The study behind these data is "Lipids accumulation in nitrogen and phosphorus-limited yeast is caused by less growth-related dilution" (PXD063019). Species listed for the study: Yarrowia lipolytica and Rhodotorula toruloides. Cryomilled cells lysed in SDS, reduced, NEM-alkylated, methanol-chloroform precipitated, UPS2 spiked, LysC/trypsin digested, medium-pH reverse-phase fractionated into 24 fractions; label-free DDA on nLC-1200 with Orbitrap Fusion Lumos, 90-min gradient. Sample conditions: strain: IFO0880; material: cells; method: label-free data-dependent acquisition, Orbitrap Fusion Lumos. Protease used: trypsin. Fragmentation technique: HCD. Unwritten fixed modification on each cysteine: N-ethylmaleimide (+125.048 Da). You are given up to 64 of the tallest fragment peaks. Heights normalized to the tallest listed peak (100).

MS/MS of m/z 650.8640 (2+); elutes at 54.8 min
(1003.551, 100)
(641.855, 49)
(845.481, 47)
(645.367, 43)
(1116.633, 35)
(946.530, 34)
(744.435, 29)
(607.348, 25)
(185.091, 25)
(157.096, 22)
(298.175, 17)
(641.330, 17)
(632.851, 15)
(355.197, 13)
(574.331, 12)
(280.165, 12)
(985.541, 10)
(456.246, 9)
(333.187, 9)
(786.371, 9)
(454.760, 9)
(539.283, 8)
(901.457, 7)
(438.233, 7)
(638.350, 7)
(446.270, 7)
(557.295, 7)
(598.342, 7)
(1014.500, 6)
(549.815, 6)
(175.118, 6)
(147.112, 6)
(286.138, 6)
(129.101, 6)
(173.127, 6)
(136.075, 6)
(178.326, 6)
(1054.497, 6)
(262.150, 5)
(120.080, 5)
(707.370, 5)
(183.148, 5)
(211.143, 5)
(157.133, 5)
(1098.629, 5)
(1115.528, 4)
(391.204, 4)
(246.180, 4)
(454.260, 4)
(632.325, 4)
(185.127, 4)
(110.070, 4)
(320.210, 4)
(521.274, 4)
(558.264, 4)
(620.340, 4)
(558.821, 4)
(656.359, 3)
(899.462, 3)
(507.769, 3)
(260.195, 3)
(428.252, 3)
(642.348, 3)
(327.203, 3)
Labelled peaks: y10+ 1003.55; precursor-H2O++ 641.86; y8+ 845.48; y6+ 645.37; y11+ 1116.63; y9+ 946.53; y7+ 744.44; y12++ 607.35; b2+ 185.09; a2+ 157.10; b3+ 298.18; b4+ 355.20; y5+ 574.33; b3-H2O+ 280.17; y10-H2O+ 985.54; b5+ 456.25; y3+ 333.19; b6-H2O+ 539.28; b5-H2O+ 438.23; b7-H2O+ 638.35; y4+ 446.27; b6+ 557.30; y12-H2O++ 598.34; y11-H2O++ 549.82; y1+ 175.12; y2+ 262.15; PL-CO internal 183.15; PL internal 211.14; IA-CO internal 157.13; y11-H2O+ 1098.63; IA internal 185.13; y11++ 558.82; b7+ 656.36; a5+ 428.25; precursor-NH3++ 642.35; a4+ 327.20
Interpretation: SPLGTTVAQIASR (prob. 0.99)
Molecular formula: C55H97N17O19
Theoretical neutral mass: 1299.7147 Da
Precursor mass error: -0.9 ppm
Observed mass: 1299.713 Da
Residues whose order the peaks leave open: none